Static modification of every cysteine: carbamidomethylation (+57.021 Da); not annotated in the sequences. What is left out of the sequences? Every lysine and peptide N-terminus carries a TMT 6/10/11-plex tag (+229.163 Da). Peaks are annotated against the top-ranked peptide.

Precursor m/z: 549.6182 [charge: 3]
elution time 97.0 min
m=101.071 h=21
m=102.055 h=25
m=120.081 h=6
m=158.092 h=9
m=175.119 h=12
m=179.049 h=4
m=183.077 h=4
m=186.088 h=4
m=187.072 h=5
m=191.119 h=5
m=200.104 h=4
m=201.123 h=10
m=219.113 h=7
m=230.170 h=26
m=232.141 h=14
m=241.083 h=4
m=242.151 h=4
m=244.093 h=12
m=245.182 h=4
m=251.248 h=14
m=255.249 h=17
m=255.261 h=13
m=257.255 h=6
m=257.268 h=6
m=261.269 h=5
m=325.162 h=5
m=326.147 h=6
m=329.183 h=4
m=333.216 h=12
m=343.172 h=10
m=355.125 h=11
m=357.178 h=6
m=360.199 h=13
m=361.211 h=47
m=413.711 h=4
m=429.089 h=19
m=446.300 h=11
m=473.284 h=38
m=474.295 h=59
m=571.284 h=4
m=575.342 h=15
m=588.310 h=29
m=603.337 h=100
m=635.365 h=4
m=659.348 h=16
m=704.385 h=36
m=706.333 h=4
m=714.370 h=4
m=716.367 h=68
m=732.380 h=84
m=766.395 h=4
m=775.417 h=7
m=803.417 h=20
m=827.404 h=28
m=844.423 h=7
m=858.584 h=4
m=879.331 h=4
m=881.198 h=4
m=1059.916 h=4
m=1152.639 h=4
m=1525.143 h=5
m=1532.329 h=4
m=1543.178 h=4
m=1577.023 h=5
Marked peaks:
  175.119 y1 +R
  232.141 y2 +G
  360.199 y3 +Q
  473.284 y4 +L
  588.310 y5 +D
  659.348 y6 +A
  716.367 y7 +G
  844.423 y8 +Q
  361.211 b1 +M
  474.295 b2 +L
  603.337 b3 +E
  732.380 b4 +E
  803.417 b5 +A
  158.092 y1-NH3
  343.172 y3-NH3
  571.284 y5-NH3
  827.404 y8-NH3
  413.711 y8-H2O++
  714.370 b4-H2O
  333.216 a1
  446.300 a2
  575.342 a3
  704.385 a4
  775.417 a5
  186.088 internal QG
  187.072 internal AD
  200.104 internal AQ
  242.151 internal LQ
  244.093 internal GAD
  357.178 internal DLQ
  101.071 imm. Q
  102.055 imm. E
  230.170 intact tag
Candidate: MLEEAQGADLQGR (99%)
PTMs: only the fixed ones
Formula: C65[13C]4H116N19[15N]O24S
Calculated mass: 1645.8297 Da
Matched intensity: 79%
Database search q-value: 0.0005
Source protein: Nucleolin (A0A3Q2CX89)
Location: 414-426
Organism: Cyprinodon variegatus
Precursor neutral mass: 1645.833 Da

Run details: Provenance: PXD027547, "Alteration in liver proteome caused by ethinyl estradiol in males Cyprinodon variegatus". The origin of the sample is Cyprinodon variegatus. Experimental condition: run type: fraction series; material: liver; sex: male; TMT mix: 5 ethinyl estradiol 100 ng/L pools and 5 solvent control (DMSO) pools; time: 7 days exposure. The peptides come from proteins digested with trypsin. The instrument used was LTQ Orbitrap Elite.